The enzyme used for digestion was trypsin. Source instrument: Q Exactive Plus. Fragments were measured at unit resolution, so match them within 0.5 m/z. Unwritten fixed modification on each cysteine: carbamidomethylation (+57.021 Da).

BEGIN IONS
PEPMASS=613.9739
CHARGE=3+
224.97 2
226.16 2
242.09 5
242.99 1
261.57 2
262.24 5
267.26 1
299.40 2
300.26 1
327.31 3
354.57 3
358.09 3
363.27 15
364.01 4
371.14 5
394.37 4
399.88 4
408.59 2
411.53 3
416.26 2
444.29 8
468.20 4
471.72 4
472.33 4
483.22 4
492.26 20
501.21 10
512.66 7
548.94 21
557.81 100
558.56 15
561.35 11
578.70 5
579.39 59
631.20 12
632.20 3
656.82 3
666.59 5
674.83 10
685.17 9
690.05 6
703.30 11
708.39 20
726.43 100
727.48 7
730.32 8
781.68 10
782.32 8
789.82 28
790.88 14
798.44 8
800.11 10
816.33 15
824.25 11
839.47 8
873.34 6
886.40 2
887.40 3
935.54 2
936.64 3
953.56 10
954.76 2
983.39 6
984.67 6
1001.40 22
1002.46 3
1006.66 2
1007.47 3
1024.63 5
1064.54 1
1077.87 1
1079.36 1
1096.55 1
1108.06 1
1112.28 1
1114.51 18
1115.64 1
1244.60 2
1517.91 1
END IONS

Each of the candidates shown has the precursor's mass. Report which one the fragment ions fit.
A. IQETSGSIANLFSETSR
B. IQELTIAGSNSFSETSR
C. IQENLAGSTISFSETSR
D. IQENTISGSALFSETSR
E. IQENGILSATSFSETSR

A fits best. Totals of matched b and y ions: 20 for A, 10 for B, 11 for C, 12 for D and 10 for E.

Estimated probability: 99%
Assigned peaks: y2+ +SR 262.24 | y3+ +T 363.27 | y4+ +E 492.26 | y5+ +S 579.39 | y6+ +F 726.43 | y7+ +L 839.47 | y8+ +N 953.56 | y9+ +A 1024.63 | y9++ 512.66 | y13++ 685.17 | y15++ +ET 800.11 | b2+ +IQ 242.09 | b3+ +E 371.14 | b4+ +T 472.33 | b7+ +SGS 703.30 | b8+ +I 816.33 | b9+ +A 887.40 | b10+ +N 1001.40 | b10++ 501.21 | b11+ +L 1114.51 | b11++ 557.81 | b12++ +F 631.20 | b13++ +S 674.83 | b15++ +ET 789.82 | y5-H2O+ 561.35 | y6-H2O+ 708.39 | y8-H2O+ 935.54 | y9-NH3+ 1007.47 | b8-H2O+ 798.44 | b8-H2O++ 399.88 | b11-H2O++ 548.94 | y6+ iso1 727.48 | y8+ iso1 954.76 | b10+ iso1 1002.46 | b11+ iso1 1115.64